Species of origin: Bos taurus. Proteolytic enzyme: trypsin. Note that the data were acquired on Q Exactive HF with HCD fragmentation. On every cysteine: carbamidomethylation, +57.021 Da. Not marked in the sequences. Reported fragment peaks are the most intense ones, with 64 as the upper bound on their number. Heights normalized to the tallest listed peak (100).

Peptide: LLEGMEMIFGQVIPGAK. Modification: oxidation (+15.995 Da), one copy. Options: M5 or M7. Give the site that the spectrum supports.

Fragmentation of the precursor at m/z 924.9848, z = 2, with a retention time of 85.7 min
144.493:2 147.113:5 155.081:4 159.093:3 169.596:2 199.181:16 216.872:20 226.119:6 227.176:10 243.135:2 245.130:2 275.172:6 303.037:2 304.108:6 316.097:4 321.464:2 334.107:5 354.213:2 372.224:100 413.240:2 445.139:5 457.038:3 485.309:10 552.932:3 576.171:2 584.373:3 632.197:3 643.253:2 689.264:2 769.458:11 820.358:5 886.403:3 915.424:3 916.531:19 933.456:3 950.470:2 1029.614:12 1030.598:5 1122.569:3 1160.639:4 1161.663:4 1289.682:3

M5 is the site: LLEGM[Oxidation]EMIFGQVIPGAK. Fits M5, not M7: y11 at 1160.639 and y12 at 1289.682.

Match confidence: high
Fragment assignments: y1 at 147.113, y3 at 275.172, y4 at 372.224, y5 at 485.309, y6 at 584.373, y8 at 769.458, y9 at 916.531, y10 at 1029.614, y11 at 1160.639, y12 at 1289.682, b2 at 227.176, b4 at 413.240, b7 at 820.358, b8 at 933.456, y4-18 at 354.213, b8-18 at 915.424, a2 at 199.181, internal PG at 155.081, internal PGA at 226.119, internal LE at 243.135, internal MI at 245.130, internal EGM[Oxidation]-18 at 316.097, internal EGM[Oxidation] at 334.107